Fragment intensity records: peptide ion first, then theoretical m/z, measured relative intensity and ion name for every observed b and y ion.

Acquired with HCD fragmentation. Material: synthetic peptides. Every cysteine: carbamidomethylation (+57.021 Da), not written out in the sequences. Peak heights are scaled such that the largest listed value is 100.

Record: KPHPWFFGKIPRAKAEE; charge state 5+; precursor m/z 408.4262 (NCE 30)
-----
1245.6949|3.9 = y_11+
1098.6266|7.2 = y_10+
913.5101|10.1 = y_8+
800.4261|44.0 = y_7+
793.4144|5.1 = b_6+
789.9250|10.6 = y_13++
696.8853|38.9 = y_12++
623.3511|52.6 = y_11++
604.9896|5.0 = y_15+++
564.3279|6.8 = b_14+++
559.3033|48.5 = y_14+++
549.8170|59.6 = y_10++
547.2722|3.3 = y_5+
526.9525|11.4 = y_13+++
464.9260|8.8 = y_12+++
457.2587|29.5 = y_8++
415.9032|7.7 = y_11+++
400.7167|52.8 = y_7++
397.2108|3.1 = b_6++
366.8804|2.7 = y_10+++
363.2139|25.0 = b_3+
226.1550|17.3 = b_2+
182.1106|2.7 = b_3++
148.0604|100.0 = y_1+
-----

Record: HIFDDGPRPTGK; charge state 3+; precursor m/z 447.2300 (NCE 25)
-----
628.2725|35.0 = b_5+
601.8118|55.7 = y_11++
597.2885|51.6 = b_11++
545.2698|100.0 = y_10++
513.2456|36.0 = b_4+
414.2221|36.8 = y_8++
402.2347|15.1 = y_4+
356.7086|91.2 = y_7++
251.1503|54.6 = b_2+
147.1128|38.2 = y_1+
-----

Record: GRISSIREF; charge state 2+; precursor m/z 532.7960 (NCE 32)
-----
851.4622|95.5 = y_7+
738.3781|100.0 = y_6+
651.3461|28.9 = y_5+
614.3621|34.1 = b_6+
564.3140|12.9 = y_4+
504.2853|8.3 = y_8++
501.2780|23.7 = b_5+
451.2299|8.2 = y_3+
450.2565|42.3 = b_8++
414.2459|7.1 = b_4+
385.7352|59.3 = b_7++
327.2139|6.9 = b_3+
295.1288|4.3 = y_2+
214.1299|32.5 = b_2+
166.0863|21.5 = y_1+
-----

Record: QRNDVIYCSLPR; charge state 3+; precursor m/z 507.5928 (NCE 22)
-----
1049.4833|0.8 = b_8+
908.4658|12.9 = y_7+
889.4526|14.1 = b_7+
795.3818|93.6 = y_6+
726.3893|83.2 = b_6+
632.3185|82.4 = y_5+
625.3033|0.7 = b_10++
613.3052|100.0 = b_5+
568.7613|2.2 = b_9++
525.2453|6.5 = b_8++
514.2368|26.0 = b_4+
472.2878|61.5 = y_4+
454.7366|13.3 = y_7++
445.2299|14.2 = b_7++
398.1945|66.4 = y_6++
385.2558|9.5 = y_3+
363.6983|19.3 = b_6++
316.6629|17.7 = y_5++
307.1562|23.5 = b_5++
272.1717|14.6 = y_2+
257.6221|11.2 = b_4++
236.6475|0.7 = y_4++
175.1190|4.4 = y_1+
-----

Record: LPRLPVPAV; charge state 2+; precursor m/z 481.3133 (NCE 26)
-----
848.5353|2.6 = y_8+
844.5403|10.0 = b_8+
751.4825|1.1 = y_7+
676.4504|100.0 = b_6+
595.3813|0.2 = y_6+
577.3820|1.1 = b_5+
482.2973|0.3 = y_5+
480.3293|1.9 = b_4+
424.7713|1.9 = y_8++
422.7738|12.1 = b_8++
387.2552|12.4 = b_7++
385.2445|0.3 = y_4+
367.2452|0.7 = b_3+
338.7289|3.4 = b_6++
289.1947|2.8 = b_5++
286.1761|57.3 = y_3+
240.6683|0.1 = b_4++
211.1441|0.9 = b_2+
189.1234|1.6 = y_2+
118.0863|3.2 = y_1+
-----

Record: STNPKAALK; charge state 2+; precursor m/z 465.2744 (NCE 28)
-----
842.5094|2.1 = y_8+
783.4359|21.1 = b_8+
741.4617|46.9 = y_7+
670.3519|27.1 = b_7+
627.4188|100.0 = y_6+
599.3148|5.1 = b_6+
530.3661|8.2 = y_5+
421.7584|16.1 = y_8++
402.2711|9.0 = y_4+
371.2345|49.3 = y_7++
331.2340|3.6 = y_3+
314.2130|9.7 = y_6++
303.1299|3.7 = b_3+
260.1969|6.1 = y_2+
189.0870|23.8 = b_2+
147.1128|59.1 = y_1+
-----

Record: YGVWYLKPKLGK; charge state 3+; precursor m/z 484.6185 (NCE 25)
-----
1132.6877|0.5 = y_9+
946.6084|3.1 = y_8+
783.5451|4.4 = y_7+
782.3872|1.2 = b_6+
670.4610|4.9 = y_6+
669.3031|1.4 = b_5+
653.3713|0.6 = b_11++
644.8925|100.0 = y_11++
624.8606|0.4 = b_10++
616.3817|29.6 = y_10++
568.3186|0.3 = b_9++
566.8475|49.0 = y_9++
542.3661|16.7 = y_5+
506.2398|4.0 = b_4+
473.8078|16.0 = y_8++
455.7447|0.1 = b_7++
445.3133|0.4 = y_4+
392.2762|2.0 = y_7++
335.7342|2.4 = y_6++
320.1605|5.2 = b_3+
317.2183|2.0 = y_3+
271.6867|2.4 = y_5++
221.0921|20.8 = b_2+
204.1343|2.5 = y_2+
147.1128|1.2 = y_1+
-----